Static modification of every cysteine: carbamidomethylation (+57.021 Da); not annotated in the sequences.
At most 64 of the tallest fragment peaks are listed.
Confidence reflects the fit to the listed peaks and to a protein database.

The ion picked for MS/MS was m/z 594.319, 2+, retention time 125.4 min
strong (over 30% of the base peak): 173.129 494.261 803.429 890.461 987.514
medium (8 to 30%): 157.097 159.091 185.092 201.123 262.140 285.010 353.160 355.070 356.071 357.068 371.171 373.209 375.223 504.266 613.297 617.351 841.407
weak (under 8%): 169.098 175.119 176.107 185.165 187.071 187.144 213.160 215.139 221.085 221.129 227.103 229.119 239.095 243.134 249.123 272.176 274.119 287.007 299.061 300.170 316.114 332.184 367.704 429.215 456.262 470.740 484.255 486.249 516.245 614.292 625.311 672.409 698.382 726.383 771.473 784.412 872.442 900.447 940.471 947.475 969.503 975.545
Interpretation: SIPSWLELDK, confident, 99%
Matched intensity: 74%
Backbone bonds with an ion: 7 of 9
Protein: Small ribosomal subunit protein uS4 (rpsD, O66484)
Protein positions: 168-177
Measured neutral mass: 1186.623 Da
Stretches of unproven order: S1-I2, D9-K10
Fragment assignments: 262.140 [y2+], 375.223 [y3+], 504.266 [y4+], 617.351 [y5+], 803.429 [y6+], 890.461 [y7+], 987.514 [y8+], 494.261 [y8++], 201.123 [b2+], 300.170 [y5-H2O++], 872.442 [y7-H2O+], 969.503 [y8-H2O+], 173.129 [a2+], 157.097 [internal PS-CO], 185.092 [internal PS], 215.139 [internal LE-CO], 229.119 [internal LD], 243.134 [internal LE], 274.119 [internal SW], 353.160 [internal PSW-H2O], 371.171 [internal PSW], 429.215 [internal WLE], 484.255 [internal IPSW], 516.245 [internal SWLE], 613.297 [internal PSWLE], 726.383 [internal PSWLEL], 159.091 [W immonium]

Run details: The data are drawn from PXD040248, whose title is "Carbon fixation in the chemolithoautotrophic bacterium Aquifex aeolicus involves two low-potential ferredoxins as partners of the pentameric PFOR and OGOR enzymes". The sample is from Aquifex aeolicus. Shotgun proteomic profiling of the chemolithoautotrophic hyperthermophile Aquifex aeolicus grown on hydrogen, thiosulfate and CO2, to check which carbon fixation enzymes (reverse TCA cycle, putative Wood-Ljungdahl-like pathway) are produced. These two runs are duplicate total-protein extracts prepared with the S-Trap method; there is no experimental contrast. Recorded for this sample: strain: VF5; material: cells; medium: SME mineral medium with thiosulfate under H2/CO2; time: late exponential phase; extract: total protein extract (5% SDS), S-Trap digestion. Peptides were produced with trypsin as the protease. The instrument in this experiment was Q Exactive; ions were fragmented by HCD.